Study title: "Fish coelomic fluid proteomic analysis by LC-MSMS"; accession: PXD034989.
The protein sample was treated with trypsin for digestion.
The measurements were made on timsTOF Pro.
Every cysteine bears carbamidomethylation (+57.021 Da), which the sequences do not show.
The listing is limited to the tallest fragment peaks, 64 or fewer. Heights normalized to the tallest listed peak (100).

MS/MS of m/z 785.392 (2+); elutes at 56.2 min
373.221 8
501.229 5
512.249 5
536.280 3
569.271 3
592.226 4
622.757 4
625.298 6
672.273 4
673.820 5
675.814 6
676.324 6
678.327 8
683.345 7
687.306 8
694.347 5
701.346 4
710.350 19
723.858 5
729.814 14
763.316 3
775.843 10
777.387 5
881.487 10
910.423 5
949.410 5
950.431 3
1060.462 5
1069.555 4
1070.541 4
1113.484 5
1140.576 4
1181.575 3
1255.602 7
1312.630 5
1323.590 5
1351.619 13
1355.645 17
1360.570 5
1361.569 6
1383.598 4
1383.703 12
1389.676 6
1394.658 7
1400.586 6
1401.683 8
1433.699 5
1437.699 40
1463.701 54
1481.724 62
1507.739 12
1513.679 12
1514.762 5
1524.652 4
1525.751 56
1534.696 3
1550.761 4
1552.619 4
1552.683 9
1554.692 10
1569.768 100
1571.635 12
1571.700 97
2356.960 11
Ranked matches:
1. ADKDAWVTFYPTR: 0.99
Chemical formula: C73H104N18O21
Calculated monoisotopic mass: 1568.7623 Da
Intensity explained: 20%
Bond coverage: 8 of 12
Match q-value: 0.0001
Observed mass: 1568.769 Da
Residues the ladder does not order: A1-D2, V7-T8, P11-R13
Assignments:
373.221 8 y3
501.229 5 b5
512.249 5 unknown
536.280 3 y4
569.271 3 unknown
592.226 4 unknown
622.757 4 unknown
625.298 6 unknown
672.273 4 unknown
673.820 5 unknown
675.814 6 unknown
676.324 6 unknown
678.327 8 unknown
683.345 7 y5
687.306 8 b6
694.347 5 unknown
701.346 4 unknown
710.350 19 unknown
723.858 5 unknown
729.814 14 unknown
763.316 3 unknown
775.843 10 unknown
777.387 5 unknown
881.487 10 unknown
910.423 5 unknown
949.410 5 unknown
950.431 3 unknown
1060.462 5 unknown
1069.555 4 y8
1070.541 4 unknown
1113.484 5 unknown
1140.576 4 y9
1181.575 3 unknown
1255.602 7 y10
1312.630 5 unknown
1323.590 5 unknown
1351.619 13 unknown
1355.645 17 unknown
1360.570 5 unknown
1361.569 6 unknown
1383.598 4 unknown
1383.703 12 y11
1389.676 6 unknown
1394.658 7 unknown
1400.586 6 unknown
1401.683 8 unknown
1433.699 5 unknown
1437.699 40 unknown
1463.701 54 unknown
1481.724 62 unknown
1507.739 12 unknown
1513.679 12 unknown
1514.762 5 unknown
1524.652 4 unknown
1525.751 56 unknown
1534.696 3 unknown
1550.761 4 unknown
1552.619 4 unknown
1552.683 9 unknown
1554.692 10 unknown
1569.768 100 prec
1571.635 12 unknown
1571.700 97 unknown
2356.960 11 unknown